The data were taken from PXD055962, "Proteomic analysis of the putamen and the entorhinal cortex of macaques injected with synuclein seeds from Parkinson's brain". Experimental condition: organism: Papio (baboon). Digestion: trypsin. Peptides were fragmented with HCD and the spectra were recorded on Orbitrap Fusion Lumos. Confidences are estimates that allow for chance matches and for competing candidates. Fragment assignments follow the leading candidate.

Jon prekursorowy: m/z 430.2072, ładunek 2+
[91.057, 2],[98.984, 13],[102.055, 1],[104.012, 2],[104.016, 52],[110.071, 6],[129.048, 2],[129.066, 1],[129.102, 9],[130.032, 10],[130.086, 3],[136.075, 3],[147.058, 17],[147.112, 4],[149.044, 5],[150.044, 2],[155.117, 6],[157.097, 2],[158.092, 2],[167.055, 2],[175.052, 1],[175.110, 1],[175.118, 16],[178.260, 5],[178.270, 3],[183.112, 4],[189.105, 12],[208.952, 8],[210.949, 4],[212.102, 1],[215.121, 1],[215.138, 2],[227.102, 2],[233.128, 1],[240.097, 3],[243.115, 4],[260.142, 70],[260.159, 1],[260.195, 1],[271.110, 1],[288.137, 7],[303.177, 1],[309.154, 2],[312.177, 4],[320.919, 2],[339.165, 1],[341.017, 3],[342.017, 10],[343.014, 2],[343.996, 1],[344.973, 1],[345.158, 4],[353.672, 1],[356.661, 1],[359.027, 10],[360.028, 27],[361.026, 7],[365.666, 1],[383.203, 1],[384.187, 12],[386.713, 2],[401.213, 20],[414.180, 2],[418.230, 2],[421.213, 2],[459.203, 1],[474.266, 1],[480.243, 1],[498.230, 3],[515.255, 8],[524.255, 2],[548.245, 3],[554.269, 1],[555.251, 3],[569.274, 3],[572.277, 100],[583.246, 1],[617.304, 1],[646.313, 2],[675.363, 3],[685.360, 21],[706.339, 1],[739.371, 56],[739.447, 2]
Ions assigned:
mz,ion
572.28,y5
260.14,a2
685.36,y6
401.21,y3
147.06,a1
175.12,y1
384.19,y3-NH3
515.26,y4
288.14,b2
345.16,b3
555.25,y5-NH3
498.23,y4-NH3
227.10,internal-PE
158.09,y1-NH3
212.10,internal-NP
102.06,E immonium
383.20,y3-H2O
459.20,b4
554.27,y5-H2O
Candidates:
  C[Propionamide]LGNPER (confidence 90%)
Elemental formula: C34H58N12O12S
Error: -2.3 ppm
Share of listed intensity explained: 46%